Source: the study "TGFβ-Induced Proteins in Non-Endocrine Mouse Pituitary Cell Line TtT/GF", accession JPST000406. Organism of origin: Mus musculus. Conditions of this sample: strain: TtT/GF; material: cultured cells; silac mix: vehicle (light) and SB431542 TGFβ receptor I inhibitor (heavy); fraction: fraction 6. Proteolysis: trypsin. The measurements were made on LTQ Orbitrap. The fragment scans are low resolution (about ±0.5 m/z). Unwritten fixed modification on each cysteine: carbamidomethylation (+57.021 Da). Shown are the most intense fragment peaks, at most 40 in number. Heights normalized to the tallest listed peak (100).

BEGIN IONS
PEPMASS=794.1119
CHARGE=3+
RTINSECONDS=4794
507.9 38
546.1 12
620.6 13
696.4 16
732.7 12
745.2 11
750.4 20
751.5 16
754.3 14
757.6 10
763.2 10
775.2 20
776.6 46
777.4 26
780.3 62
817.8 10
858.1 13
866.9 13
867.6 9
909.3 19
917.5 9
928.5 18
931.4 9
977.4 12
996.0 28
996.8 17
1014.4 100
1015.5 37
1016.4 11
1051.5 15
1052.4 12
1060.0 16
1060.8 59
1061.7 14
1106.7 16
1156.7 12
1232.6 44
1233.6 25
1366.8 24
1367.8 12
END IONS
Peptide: FLEEEVR[+6.0201]PLLK[+6.0201]PYGNEMAVK[+6.0201] (0.99)
Modifications: a heavy SILAC label on R7, a heavy SILAC label on K11 and a heavy SILAC label on K20; Elemental formula: C90[13C]18H172N26O31S; Precursor mass error: +5.6 ppm; Bond coverage: 11 of 19; Protein: Adenylosuccinate lyase (Adsl, P54822); Location: 460-479; Species: Mus musculus
Explained peaks:
507.9 → y9++
732.7 → b12++
745.2 → y19+++
754.3 → y7+
817.8 → y14++
858.1 → y15-H2O++
866.9 → y15++
909.3 → b7+
917.5 → y8+
931.4 → y16++
996.0 → y17++
1014.4 → y9+
1015.5 → y9+ M+1
1051.5 → y18-H2O++
1060.8 → y18++
1232.6 → b10+
1233.6 → b10+ M+1
1366.8 → b11+
1367.8 → b11+ M+1